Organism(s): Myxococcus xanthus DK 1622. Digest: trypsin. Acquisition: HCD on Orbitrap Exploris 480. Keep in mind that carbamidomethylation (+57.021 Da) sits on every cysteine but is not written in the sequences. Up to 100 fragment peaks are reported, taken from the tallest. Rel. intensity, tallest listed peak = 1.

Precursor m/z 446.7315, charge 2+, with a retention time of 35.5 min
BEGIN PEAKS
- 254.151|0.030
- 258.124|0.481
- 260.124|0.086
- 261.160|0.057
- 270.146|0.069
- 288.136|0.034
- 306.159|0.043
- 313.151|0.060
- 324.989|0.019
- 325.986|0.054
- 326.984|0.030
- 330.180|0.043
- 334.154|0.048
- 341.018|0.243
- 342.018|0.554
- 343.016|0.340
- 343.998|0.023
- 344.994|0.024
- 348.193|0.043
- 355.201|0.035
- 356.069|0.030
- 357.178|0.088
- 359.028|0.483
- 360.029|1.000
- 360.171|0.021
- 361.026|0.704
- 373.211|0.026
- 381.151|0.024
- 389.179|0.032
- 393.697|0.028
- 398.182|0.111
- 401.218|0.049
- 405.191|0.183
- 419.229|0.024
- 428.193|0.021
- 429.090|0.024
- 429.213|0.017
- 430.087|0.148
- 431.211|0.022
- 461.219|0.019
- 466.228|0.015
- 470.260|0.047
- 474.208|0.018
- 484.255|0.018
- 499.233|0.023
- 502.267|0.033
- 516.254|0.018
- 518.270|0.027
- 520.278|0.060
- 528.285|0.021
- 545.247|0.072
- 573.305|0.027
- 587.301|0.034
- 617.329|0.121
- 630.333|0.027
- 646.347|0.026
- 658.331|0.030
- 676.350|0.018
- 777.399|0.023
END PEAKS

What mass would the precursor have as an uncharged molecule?
It is 891.448 Da, since (m/z − 1.00728) × 2 gives that value.

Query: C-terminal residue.
The residue is proline (P).

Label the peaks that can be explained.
{"258.12": "b2", "405.19": "b3", "518.27": "b4", "676.35": "b6", "777.40": "b7", "270.15": "y3-H2O", "357.18": "y4-H2O", "470.26": "y5-H2O", "617.33": "y6-H2O", "587.30": "b5-H2O", "658.33": "b6-H2O"}

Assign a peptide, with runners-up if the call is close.
AWFLSATP
ID confidence: probable
Other possibilities: none close